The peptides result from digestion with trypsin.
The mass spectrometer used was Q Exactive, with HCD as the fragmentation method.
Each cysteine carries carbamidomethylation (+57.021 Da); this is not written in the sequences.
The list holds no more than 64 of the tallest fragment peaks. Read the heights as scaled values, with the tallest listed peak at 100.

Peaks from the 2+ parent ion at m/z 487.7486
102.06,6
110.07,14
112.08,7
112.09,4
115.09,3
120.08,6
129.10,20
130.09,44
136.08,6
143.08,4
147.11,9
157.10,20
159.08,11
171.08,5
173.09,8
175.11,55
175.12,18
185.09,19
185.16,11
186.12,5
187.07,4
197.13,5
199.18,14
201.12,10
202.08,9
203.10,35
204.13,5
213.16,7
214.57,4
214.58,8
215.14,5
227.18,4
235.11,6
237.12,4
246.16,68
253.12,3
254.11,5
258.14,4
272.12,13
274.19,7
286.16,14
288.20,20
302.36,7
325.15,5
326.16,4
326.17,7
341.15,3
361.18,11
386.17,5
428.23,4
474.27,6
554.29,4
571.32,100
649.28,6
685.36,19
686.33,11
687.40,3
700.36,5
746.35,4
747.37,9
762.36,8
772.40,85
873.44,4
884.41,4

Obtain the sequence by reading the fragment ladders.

The precursor at m/z 487.7486, charge 2+, has a neutral mass of 973.483 Da.

y series, reading in from the C-terminus, initial value water plus a proton (19.018):
y1 175.12: +156.10 = R
y2 246.16: +71.04 = A
y3 361.18: +115.02 = D
y4 474.27: +113.09 = L/I
y5 571.32: +97.05 = P
y6 685.36: +114.04 = N
y7 772.40: +87.04 = S
y8 873.44: +101.04 = T
The gap from the last y ion to the whole peptide (MH+) is 101.05, which corresponds to T

The matched sequence, TTSNPLDAR, has a theoretical mass of 973.483 Da. The mass differences alone cannot distinguish L from I.

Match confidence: near certain, 99%
Peak assignments:
112.09 → immonium R-NH3
159.08 → int DA-CO
175.11 → a2
175.12 → y1
185.09 → b2-H2O
187.07 → int DA
202.08 → int SN
203.10 → b2
246.16 → y2
272.12 → b3-H2O
286.16 → y5 2+
326.17 → int PLD
361.18 → y3
386.17 → b4-H2O
474.27 → y4
554.29 → y5-NH3
571.32 → y5
685.36 → y6
772.40 → y7
873.44 → y8